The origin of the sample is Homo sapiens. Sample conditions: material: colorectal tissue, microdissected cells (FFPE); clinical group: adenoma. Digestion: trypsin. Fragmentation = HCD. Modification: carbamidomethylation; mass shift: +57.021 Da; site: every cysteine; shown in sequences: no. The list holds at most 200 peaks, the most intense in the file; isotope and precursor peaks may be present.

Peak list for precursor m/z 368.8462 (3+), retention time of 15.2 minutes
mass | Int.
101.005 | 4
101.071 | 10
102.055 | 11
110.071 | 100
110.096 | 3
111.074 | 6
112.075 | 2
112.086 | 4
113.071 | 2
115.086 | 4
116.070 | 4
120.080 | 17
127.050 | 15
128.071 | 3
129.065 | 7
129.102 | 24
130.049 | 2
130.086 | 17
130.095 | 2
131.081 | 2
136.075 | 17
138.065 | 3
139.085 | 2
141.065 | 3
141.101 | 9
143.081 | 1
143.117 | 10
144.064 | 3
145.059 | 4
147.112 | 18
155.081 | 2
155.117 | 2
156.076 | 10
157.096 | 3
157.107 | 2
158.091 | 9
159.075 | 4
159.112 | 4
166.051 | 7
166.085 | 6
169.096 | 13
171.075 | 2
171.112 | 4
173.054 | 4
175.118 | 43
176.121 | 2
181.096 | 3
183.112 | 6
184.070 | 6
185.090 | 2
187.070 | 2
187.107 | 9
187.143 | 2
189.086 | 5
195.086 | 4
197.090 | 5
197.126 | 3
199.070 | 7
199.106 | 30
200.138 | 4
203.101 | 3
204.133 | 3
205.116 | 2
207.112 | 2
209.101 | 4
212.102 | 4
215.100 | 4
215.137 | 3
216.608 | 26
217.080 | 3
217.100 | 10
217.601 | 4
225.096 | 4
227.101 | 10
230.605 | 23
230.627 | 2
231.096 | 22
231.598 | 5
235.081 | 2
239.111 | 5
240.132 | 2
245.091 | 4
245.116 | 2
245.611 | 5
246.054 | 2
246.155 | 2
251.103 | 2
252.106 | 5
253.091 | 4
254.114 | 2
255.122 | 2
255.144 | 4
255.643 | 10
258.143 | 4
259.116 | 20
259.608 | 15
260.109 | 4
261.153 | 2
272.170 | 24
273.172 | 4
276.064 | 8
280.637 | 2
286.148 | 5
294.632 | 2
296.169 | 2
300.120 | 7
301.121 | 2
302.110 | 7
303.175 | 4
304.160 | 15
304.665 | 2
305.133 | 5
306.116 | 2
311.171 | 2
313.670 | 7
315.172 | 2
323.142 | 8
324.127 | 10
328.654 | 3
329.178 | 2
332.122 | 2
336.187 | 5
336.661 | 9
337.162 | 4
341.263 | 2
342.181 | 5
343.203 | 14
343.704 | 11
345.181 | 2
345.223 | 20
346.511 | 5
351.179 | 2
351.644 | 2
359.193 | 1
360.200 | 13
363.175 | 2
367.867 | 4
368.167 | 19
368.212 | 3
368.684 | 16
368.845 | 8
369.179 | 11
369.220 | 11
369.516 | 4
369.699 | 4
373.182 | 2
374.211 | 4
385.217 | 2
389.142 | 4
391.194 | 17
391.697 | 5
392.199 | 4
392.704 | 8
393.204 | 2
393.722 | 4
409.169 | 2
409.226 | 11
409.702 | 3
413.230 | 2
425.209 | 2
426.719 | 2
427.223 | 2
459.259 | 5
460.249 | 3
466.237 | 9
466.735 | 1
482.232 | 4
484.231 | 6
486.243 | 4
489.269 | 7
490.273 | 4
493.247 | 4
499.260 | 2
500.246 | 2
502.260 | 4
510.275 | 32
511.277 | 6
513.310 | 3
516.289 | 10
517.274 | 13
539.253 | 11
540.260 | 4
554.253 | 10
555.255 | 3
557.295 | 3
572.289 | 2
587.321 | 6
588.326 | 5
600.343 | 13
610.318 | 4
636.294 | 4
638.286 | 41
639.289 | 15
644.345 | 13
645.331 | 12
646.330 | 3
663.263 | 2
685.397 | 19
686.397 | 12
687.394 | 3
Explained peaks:
| m/z | ion |
|---|---|
| 175.118 | y1 +R |
| 345.223 | y3 +GL |
| 459.259 | y4 +N |
| 516.289 | y5 +G |
| 587.321 | y6 +A |
| 644.345 | y7 +G |
| 426.719 | y9 2+ +AH |
| 484.231 | y10 2+ +N(deam) |
| 253.091 | b2 +HN(deam) |
| 127.050 | b2 2+ |
| 324.127 | b3 +A |
| 231.096 | b4 2+ +H |
| 259.608 | b5 2+ +G |
| 409.169 | b9 2+ |
| 157.107 | y1-H2O |
| 158.091 | y1-NH3 |
| 499.260 | y5-NH3 |
| 235.081 | b2-H2O |
| 306.116 | b3-H2O |
| 225.096 | a2 |
| 363.175 | parent-NH3 3+ |
| 368.845 | parent 3+ |
| 323.142 | int HGAG |
| 337.162 | int AHGA |
| 110.071 | imm. H |
| 112.086 | imm. R-NH3 |
| 111.074 | imm. H 13C |
| 176.121 | y1 13C |
| 231.598 | b4 2+ 13C |
| 260.109 | b5 2+ 13C |
| 369.179 | parent 3+ 13C |
| 369.516 | parent 3+ 13C2 |
| 427.223 | y9 2+ 13C |
Suggested sequence: HN(deam)AHGAGNGLR (95%); alternatively HNAHGAGN(deam)GLR (5%)
Mods: deamidation on N2
Elemental formula: C44H69N19O15
Calculated monoisotopic mass: 1103.5221 Da
Error: -4.8 ppm
Explained intensity: 25%
Protein match: Protein phosphatase 1B (PPM1B, O75688)
Location: 13-23